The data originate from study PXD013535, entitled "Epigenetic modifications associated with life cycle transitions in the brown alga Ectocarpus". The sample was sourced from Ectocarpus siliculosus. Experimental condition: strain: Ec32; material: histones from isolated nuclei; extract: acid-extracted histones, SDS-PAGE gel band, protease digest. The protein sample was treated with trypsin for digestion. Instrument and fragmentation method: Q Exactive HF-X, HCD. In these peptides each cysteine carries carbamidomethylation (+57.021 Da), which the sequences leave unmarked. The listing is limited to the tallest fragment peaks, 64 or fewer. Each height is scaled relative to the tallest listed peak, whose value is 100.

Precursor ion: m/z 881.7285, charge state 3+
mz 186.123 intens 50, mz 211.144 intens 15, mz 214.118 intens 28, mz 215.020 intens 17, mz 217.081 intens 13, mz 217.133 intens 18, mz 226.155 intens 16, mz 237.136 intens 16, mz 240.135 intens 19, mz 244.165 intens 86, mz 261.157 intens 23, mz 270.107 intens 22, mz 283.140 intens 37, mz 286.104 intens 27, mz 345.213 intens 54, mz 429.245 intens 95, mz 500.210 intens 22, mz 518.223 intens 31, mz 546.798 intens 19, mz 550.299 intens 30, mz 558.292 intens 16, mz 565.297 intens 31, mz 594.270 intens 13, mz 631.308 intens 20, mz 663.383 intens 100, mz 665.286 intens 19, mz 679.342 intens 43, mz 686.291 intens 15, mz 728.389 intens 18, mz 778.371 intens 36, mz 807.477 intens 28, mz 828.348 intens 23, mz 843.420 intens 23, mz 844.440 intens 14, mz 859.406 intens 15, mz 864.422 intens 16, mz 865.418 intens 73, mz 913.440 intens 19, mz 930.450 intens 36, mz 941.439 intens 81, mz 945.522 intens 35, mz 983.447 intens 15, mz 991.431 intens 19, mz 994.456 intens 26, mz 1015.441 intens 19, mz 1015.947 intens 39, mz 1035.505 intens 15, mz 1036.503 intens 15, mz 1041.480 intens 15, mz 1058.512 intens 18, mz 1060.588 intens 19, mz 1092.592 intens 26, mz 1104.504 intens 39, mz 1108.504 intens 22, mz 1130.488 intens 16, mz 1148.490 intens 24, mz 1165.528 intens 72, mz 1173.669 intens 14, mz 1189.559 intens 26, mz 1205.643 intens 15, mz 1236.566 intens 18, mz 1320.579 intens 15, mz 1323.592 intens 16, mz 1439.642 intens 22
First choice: IPFTGDFYYTDSAGNEWNGYTPK
Probability: 99%
Close rivals: none close
Elemental formula: C123H163N27O39
Theoretical neutral mass: 2642.1601 Da
Precursor mass error: +1.3 ppm
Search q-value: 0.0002
Protein's organism: Ectocarpus siliculosus
Residues the ladder does not order: I1-P2, F3-D6, T10-D11, G19-Y20, P22-K23
Interpreted peaks: [(211.14, "b2"), (226.16, "y2-H2O"), (244.17, "y2"), (345.21, "y3"), (518.22, "internal-PFTGD"), (565.30, "y5"), (631.31, "b6"), (679.34, "y6"), (778.37, "b7"), (865.42, "y7"), (913.44, "a8"), (941.44, "b8"), (994.46, "y8"), (1104.50, "b9"), (1108.50, "y9"), (1148.49, "y10-NH3"), (1165.53, "y10"), (1236.57, "y11"), (1320.58, "b11"), (1323.59, "y12")]